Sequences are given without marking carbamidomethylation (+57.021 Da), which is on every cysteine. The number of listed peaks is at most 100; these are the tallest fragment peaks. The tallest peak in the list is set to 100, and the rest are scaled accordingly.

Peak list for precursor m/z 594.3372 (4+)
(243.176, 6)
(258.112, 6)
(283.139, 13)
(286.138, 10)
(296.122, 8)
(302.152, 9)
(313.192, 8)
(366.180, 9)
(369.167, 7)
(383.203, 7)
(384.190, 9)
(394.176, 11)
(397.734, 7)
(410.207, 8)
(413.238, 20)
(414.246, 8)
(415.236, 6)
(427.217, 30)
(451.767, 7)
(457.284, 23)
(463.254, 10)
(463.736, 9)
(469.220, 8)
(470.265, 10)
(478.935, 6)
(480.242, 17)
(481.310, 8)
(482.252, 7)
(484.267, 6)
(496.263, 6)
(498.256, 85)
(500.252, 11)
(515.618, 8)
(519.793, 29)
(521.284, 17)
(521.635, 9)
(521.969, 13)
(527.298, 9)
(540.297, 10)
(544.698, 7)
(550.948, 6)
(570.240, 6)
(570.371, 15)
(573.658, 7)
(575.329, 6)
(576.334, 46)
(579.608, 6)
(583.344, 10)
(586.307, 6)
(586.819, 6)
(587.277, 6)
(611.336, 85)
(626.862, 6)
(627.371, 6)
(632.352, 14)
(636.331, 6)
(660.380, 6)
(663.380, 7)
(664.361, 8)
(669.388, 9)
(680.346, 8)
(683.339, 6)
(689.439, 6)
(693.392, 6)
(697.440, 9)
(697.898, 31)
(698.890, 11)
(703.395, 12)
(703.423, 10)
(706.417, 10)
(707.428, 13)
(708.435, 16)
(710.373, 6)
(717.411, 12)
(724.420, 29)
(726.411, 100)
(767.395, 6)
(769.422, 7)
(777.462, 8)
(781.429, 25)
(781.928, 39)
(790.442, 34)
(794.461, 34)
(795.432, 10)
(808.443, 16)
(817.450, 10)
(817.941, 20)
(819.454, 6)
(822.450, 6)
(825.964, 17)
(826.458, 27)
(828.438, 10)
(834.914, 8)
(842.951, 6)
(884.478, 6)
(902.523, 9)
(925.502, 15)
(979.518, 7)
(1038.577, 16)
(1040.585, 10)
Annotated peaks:
  457.284 y4
  570.371 y5 +L
  707.428 y6 +H
  794.461 y7 +S
  397.734 y7^2
  925.502 y8 +M
  463.254 y8^2
  1038.577 y9 +L
  519.793 y9^2
  576.334 y10^2 +I
  669.388 y12^2 +SV
  697.898 y13^2 +G
  726.411 y14^2 +G
  790.442 y15^2 +Q
  527.298 y15^3
  825.964 y16^2 +A
  427.217 b4
  498.256 b5 +A
  611.336 b6 +I
  724.420 b7 +L
  660.380 y12-18^2
  717.411 y14-18^2
  781.429 y15-18^2
  781.928 y15-17^2
  817.450 y16-17^2
  480.242 b5-18
  706.417 b7-18
  979.518 b20-17^2
  583.344 a6
  413.238 internal-IDAI
  469.220 internal-LMSH
  826.458 y16^2+i
Rank 1: PTIDAILAQGGSVILMSHLGRPK
Confidence: almost certain
Chemical formula: C105H180N30O30S | Monoisotopic mass: 2373.3202 Da | Precursor mass error: -0.2 ppm | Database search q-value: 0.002 | Protein match: Phosphoglycerate kinase (pgk, A0A444VWL8)

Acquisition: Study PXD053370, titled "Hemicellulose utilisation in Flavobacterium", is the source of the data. The sample analysed here came from Flavobacterium sp. F52. Conditions of this sample: strain: DSM2064 (UW101); material: whole cells; medium: minimal A medium with xyloglucan. Proteins were digested with trypsin. Which instrument? Orbitrap Fusion.